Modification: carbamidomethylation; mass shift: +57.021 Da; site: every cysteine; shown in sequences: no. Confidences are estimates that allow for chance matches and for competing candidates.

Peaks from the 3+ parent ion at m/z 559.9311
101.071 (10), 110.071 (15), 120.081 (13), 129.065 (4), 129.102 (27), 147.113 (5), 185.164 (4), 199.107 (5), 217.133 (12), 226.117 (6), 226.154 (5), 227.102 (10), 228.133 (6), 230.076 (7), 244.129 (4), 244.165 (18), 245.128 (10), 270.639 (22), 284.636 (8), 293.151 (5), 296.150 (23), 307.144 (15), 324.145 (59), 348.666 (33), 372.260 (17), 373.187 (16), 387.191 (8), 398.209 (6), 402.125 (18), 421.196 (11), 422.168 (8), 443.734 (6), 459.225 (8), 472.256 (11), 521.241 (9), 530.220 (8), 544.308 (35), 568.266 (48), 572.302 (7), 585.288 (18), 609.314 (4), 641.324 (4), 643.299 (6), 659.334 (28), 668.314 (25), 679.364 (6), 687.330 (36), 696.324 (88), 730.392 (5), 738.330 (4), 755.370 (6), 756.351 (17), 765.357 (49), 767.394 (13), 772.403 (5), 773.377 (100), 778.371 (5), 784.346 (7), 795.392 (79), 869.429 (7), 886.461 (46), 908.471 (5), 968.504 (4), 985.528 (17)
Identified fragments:
- y1+, 147.113
- y2+, 307.144
- y3+, 422.168
- y4+, 521.241
- y5+, 668.314
- y6+, 765.357
- b4+, 459.225
- b5+, 572.302
- b6+, 687.330
- y1-H2O+, 129.102
- b2-NH3+, 226.117
- a5+, 544.308
- a6+, 659.334
- immonium F, 120.081
Top candidate: KNDTLDPEPFVDCK, 0.99
Calculated monoisotopic mass: 1676.7716 Da | Precursor mass error: -0.1 ppm | Matched intensity: 24% | Order taken from the database: K1-T4, P7-E8

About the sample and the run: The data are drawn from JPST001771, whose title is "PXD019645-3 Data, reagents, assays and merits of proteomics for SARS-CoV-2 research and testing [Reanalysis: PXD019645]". Protease: trypsin. What were the spectra measured on? Orbitrap Fusion Lumos.